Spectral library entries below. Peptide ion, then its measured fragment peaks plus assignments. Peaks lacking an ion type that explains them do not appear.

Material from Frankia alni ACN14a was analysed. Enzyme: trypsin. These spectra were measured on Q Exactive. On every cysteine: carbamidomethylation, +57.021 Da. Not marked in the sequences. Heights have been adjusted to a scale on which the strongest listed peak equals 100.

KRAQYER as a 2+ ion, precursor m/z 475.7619
84.082 = 20 K-NH3 immonium
112.087 = 17 R-NH3 immonium
158.092 = 6 y1-NH3
175.119 = 100 y1
285.203 = 11 b2
411.714 = 18 y6(2+)
466.760 = 14 precursor-H2O(2+)
467.249 = 83 precursor-NH3(2+)
647.356 = 5 b5
666.325 = 28 y5
748.406 = 10 a6
776.405 = 29 b6
805.398 = 4 y6-NH3
Probability: 99%

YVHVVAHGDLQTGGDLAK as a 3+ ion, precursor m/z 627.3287
130.086 = 24 y1-NH3
136.076 = 70 Y immonium
147.113 = 40 y1
209.140 = 37 int VH-CO
218.150 = 33 y2
235.144 = 100 a2
237.135 = 49 int VH
331.126 = 19 int TGGD
331.236 = 29 y3
400.198 = 67 b3
407.240 = 19 int HVVA
489.743 = 36 b9(2+)
499.267 = 20 b4
539.950 = 37 y16(3+)
540.285 = 44 y16(3+)+i
560.305 = 37 y6
606.301 = 25 y12(2+)
661.351 = 69 y7
669.372 = 22 b6
740.887 = 21 y15(2+)
772.387 = 27 y8-NH3
789.406 = 18 y8
809.415 = 26 y16(2+)
902.487 = 17 y9
1074.540 = 41 y11
1091.551 = 16 b10
Probability: 99%

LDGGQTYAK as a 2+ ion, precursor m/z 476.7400
74.061 = 8 T immonium
84.045 = 9 Q-NH3 immonium
84.081 = 10 K-NH3 immonium
86.097 = 100 L/I immonium
101.071 = 8 Q immonium
129.102 = 17 y1-H2O
130.087 = 6 y1-NH3
136.076 = 7 Y immonium
147.113 = 11 y1
201.124 = 28 a2
218.150 = 9 y2
229.118 = 17 b2
381.216 = 8 y3
482.257 = 7 y4
724.363 = 23 y7
839.391 = 15 y8
Probability: 99%